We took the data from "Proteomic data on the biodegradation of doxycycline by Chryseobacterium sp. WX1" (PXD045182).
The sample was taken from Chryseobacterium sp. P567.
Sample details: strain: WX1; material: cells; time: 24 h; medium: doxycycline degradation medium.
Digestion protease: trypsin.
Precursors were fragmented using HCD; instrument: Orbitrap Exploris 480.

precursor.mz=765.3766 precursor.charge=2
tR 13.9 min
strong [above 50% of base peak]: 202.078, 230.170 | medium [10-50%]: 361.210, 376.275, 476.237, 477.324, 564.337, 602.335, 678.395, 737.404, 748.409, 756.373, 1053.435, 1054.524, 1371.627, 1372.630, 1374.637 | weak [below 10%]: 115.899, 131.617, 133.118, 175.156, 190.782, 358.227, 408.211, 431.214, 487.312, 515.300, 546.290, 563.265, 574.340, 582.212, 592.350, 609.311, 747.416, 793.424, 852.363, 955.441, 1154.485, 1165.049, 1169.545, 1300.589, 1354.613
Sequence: (tmt)-MDSSSN(deam)SNTK(tmt) (likely, 70%) / (tmt)-MDSSSNSN(deam)TK(tmt) (unlikely, 25%)
The fragments leave the site open.
Peak assignments for the leading candidate: {"230.170": "intact tag", "361.210": "b1", "376.275": "y1", "476.237": "b2", "477.324": "y2", "563.265": "b3", "574.340": "y3-NH3", "678.395": "y4", "756.373": "prec-H2O++", "793.424": "y5", "852.363": "b6", "1053.435": "b8", "1054.524": "y8", "1154.485": "b9", "1169.545": "y9"}